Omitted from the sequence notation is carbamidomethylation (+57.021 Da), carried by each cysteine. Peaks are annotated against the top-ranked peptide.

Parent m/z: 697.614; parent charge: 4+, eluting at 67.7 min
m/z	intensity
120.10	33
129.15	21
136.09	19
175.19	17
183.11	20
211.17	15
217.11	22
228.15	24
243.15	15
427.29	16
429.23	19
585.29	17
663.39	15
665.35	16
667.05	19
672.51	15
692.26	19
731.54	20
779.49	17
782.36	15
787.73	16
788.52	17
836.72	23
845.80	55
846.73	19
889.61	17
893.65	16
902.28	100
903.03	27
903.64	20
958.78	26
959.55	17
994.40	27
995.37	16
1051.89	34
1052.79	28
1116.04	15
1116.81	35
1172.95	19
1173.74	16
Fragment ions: y1 +R = 175.19; y12²⁺ = 667.05; y13²⁺ +E = 731.54; y14²⁺ +L = 787.73; y15²⁺ +D = 845.80; y16²⁺ +I = 902.28; y17²⁺ +I = 958.78; y18²⁺ +A = 994.40; y19²⁺ +D = 1051.89; y20²⁺ +E = 1116.04; y21²⁺ +L = 1172.95; y21³⁺ = 782.36; b2 +LN = 228.15; b2-NH3 = 211.17
Putative IDs:
- LNSELEDAIIDLEKATTNNSALEKR, 99%
Molecular formula: C117H199N33O45; Bonds covered: 12 of 24; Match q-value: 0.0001; Order taken from the database: L1-N2, S3-E4, K14-K24

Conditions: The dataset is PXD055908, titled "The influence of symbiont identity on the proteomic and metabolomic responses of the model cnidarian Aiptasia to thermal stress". In terms of species, the sample is from Exaiptasia diaphana. Conditions of this sample: material: host tissue fraction (symbionts removed). The protein sample was treated with trypsin for digestion. Instrument = Orbitrap Fusion Lumos; fragmentation = HCD. Fragment m/z values are accurate only to about 0.5.